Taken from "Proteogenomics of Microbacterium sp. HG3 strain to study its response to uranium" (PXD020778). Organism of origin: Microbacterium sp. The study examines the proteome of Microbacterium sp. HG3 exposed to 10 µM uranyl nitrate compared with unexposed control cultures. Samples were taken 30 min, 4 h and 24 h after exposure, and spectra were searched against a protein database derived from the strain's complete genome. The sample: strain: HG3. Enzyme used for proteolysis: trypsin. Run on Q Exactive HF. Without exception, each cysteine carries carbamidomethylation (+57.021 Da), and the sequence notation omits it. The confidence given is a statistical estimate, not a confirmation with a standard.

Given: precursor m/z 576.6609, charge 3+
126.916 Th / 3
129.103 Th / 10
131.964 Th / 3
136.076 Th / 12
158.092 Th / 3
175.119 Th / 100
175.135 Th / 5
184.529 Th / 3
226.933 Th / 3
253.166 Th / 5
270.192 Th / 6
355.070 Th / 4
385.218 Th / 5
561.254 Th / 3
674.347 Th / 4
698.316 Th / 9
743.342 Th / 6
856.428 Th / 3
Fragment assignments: 175.119 y1 +R; 674.347 y6; 270.192 b2 +LR; 385.218 b3 +D; 158.092 y1-NH3; 253.166 b2-NH3
Proposed peptide: LRDLFRPRPVSTDR
Confidence in the match: 90%
Not ruled out: none
Modified residues: none
Calculated mass: 1726.9591 Da
Explained intensity: 66%
Backbone bonds with an ion: 4 of 13
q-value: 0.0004
Observed mass: 1726.961 Da